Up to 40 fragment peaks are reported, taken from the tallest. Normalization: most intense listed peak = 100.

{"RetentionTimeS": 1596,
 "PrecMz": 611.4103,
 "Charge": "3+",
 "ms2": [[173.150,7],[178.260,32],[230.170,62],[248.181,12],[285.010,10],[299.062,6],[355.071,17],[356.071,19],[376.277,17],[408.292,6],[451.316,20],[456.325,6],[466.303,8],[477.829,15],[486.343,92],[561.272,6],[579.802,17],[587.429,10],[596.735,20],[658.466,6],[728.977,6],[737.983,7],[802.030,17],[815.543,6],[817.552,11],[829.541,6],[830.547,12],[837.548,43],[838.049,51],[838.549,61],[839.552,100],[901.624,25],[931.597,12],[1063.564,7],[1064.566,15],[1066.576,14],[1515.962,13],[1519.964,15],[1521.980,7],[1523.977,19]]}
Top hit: (tmt)-K(tmt)ATATPAK(tmt)K(tmt) (medium, 80%); else (tmt)-K(tmt)ATTAPAK(tmt)K(tmt) (very low, 10%)
Fragment assignments (first sequence):
| m/z | ion |
|---|---|
| 376.277 | y1 +K(tmt) |
| 901.624 | y4 +PAK(tmt) |
| 451.316 | y4^2 |
| 587.429 | b1 +(tmt)-K(tmt) |
| 658.466 | b2 +A |
| 830.547 | b4 +TA |
| 931.597 | b5 +T |
| 466.303 | b5^2 |
| 728.977 | b8^2 +PAK(tmt) |
| 230.170 | tag ion |

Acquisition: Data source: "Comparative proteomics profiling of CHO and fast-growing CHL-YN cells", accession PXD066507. The sample was taken from Cricetulus griseus. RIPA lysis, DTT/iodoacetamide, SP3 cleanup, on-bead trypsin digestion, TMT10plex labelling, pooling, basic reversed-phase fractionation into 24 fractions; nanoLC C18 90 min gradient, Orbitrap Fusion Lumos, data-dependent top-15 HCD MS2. The sample: tmt channels: CHO-K1-IgG cells, CHL-YN-IgG cells, lung tissue (triplicates); fraction: 24. Protease for the digest: trypsin. Fragmentation by HCD; spectra measured on Orbitrap Fusion Lumos.